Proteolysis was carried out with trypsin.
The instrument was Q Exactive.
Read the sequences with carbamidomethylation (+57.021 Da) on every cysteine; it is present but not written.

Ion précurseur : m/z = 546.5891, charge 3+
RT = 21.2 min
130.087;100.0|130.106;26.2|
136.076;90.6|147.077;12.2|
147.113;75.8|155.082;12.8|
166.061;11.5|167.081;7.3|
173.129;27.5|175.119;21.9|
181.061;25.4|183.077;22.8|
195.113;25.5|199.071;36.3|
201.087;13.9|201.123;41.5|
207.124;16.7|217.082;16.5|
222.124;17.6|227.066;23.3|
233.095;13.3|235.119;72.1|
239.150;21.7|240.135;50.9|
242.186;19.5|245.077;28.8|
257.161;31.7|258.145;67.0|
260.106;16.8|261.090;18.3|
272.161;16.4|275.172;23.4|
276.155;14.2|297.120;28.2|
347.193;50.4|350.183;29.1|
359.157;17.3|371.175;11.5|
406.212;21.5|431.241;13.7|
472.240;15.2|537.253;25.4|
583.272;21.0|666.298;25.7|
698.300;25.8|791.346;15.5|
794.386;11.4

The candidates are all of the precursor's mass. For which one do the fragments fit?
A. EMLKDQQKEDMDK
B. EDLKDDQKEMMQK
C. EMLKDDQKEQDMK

Candidate B, EDLKDDQKEMMQK. Series b and y, matched ions: 2 for A, 7 for B and 2 for C.

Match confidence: 99%
Fragment annotation: 147.113 (y1) | 275.172 (y2) | 406.212 (y3) | 537.253 (y4) | 666.298 (y5) | 794.386 (y6) | 245.077 (b2) | 130.087 (y1-NH3) | 257.161 (y2-H2O) | 258.145 (y2-NH3) | 227.066 (b2-H2O) | 235.119 (b4-NH3++) | 583.272 (b5-H2O) | 698.300 (b6-H2O) | 217.082 (a2) | 233.095 (internal-EM-CO) | 242.186 (internal-LK) | 260.106 (internal-MQ) | 261.090 (internal-EM) | 359.157 (internal-KDD) | 472.240 (internal-DLKD)